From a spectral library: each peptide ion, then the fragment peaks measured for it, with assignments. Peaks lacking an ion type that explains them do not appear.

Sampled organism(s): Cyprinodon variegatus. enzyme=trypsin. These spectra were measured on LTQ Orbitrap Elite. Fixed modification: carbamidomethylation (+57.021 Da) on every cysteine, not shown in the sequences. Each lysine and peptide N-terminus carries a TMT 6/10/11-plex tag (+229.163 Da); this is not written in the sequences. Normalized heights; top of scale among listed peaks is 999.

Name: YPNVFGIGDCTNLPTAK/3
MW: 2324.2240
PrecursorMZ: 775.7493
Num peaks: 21
120.081 202 imm. F
133.043 182 imm. C(cam)
136.076 56 imm. Y
171.113 114 internal GI
199.108 52 internal PT
230.170 498 tag ion
323.211 110 y4^2
365.239 108 a1
376.276 300 y1
393.233 371 b1
447.313 281 y2
548.361 340 y3
604.330 311 b3
627.401 84 y4-H2O
645.413 999 y4
675.402 294 a4
703.397 492 b4
822.474 77 a5
850.467 298 b5
907.491 425 b6
1020.565 245 b7
Probability correct: 0.99

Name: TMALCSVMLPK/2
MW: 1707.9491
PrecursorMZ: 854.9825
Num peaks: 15
230.170 887 tag ion
303.224 105 a1
331.218 213 b1
376.276 208 y1
434.261 195 a2
462.258 381 b2
473.328 999 y2
505.302 99 a3
533.295 578 b3
646.379 298 b4
717.450 139 y4
806.407 175 b5
893.434 465 b6
992.511 226 b7
1123.555 119 b8
Probability correct: 0.99